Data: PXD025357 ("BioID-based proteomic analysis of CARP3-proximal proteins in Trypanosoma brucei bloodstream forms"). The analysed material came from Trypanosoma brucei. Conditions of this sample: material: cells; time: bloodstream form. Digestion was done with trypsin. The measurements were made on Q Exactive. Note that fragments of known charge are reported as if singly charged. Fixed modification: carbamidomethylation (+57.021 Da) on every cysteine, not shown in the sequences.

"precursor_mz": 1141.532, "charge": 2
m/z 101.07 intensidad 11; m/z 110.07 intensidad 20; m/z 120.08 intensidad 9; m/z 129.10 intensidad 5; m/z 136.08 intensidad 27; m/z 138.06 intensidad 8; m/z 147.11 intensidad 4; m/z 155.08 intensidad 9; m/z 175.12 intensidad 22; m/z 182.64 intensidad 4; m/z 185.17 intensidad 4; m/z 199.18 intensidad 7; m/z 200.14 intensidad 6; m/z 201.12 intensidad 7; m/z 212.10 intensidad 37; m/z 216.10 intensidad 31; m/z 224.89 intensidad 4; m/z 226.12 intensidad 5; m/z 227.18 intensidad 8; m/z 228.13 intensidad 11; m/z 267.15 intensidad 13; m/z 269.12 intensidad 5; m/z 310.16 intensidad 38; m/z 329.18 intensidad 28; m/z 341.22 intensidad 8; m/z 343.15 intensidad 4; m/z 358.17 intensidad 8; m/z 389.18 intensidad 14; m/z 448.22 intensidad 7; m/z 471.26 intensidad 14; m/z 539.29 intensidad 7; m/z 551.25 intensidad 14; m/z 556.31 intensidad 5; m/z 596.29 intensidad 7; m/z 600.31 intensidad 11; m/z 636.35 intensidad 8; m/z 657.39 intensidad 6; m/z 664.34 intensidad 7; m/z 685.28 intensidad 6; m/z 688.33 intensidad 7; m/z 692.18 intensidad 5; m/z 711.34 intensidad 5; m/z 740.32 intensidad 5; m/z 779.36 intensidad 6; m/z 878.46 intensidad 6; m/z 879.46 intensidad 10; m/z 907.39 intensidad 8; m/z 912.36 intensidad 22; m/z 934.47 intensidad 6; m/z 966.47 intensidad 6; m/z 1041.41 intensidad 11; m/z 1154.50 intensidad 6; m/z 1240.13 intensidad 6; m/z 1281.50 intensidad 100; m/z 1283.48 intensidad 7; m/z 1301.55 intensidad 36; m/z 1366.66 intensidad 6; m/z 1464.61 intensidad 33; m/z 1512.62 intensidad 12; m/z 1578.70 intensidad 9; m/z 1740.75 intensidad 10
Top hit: AATNLAYLYFLEGDYESGER
Conf.: 0.99
Competing matches: -
Mods: none | Explained intensity: 32% | Bond coverage: 11 of 19 | From protein: Intraflagellar transport protein IFT88, putative (Tb11.55.0006, Q386Y0) | Species: Trypanosoma brucei | Stretches of unproven order: A1-N4, Y7-L8, G13-D14, Y15-E16, S17-E19
Peak identities: 175.12 (y1), 448.22 (y4), 740.32 (y6), 912.36 (y8), 1041.41 (y9), 1154.50 (y10), 1301.55 (y11), 1464.61 (y12), 1740.75 (y14), 358.17 (b4), 471.26 (b5), 226.12 (b3-H2O), 688.33 (b7-NH3), 329.18 (int. TNL), 120.08 (immonium F), 136.08 (immonium Y)